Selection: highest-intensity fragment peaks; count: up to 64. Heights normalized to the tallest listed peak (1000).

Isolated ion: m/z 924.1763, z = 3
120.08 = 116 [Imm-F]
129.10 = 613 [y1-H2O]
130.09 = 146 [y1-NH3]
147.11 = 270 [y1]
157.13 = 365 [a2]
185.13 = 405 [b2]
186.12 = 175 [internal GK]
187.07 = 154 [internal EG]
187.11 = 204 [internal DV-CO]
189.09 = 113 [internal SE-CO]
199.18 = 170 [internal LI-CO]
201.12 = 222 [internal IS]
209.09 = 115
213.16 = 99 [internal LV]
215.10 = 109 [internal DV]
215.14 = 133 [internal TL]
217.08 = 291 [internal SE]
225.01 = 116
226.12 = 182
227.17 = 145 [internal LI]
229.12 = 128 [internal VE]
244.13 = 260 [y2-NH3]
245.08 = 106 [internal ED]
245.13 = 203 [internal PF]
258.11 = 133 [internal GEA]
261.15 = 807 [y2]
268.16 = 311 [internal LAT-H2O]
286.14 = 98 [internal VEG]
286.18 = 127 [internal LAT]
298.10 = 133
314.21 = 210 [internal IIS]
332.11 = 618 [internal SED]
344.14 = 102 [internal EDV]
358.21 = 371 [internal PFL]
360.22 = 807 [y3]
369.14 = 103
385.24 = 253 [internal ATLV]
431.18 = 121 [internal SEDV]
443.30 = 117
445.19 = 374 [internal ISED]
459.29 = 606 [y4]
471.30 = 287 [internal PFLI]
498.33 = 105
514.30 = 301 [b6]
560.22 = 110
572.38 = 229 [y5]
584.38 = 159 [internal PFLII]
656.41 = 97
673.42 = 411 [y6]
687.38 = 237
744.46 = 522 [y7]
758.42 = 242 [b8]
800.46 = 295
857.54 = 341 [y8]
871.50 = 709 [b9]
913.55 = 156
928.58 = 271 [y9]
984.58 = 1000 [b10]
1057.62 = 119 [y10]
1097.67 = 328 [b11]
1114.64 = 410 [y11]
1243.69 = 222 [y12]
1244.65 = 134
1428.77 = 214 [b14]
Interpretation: IAGSGKPFLIISEDVEGEALATLVVNK (99%)
PTMs: none | Formula: C125H208N30O40 | Monoisotopic mass: 2769.5164 Da | Explained intensity: 89% | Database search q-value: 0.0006 | Protein: Chaperonin GroEL (groEL, Q1PY41) | Position in protein: 240-266 | Taxon: Kuenenia stuttgartiensis | Order not fixed by the main ion series: I1-A2, G3-K6, P7-F8, S12-D14

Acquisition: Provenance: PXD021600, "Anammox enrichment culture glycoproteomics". Organisms in this study: Candidatus Kuenenia stuttgartensis and Candidatus Brocadia sapporoensis. The sample: material: enrichment culture biomass. The protease used was trypsin. Fragmentation: HCD; instrument: Q Exactive.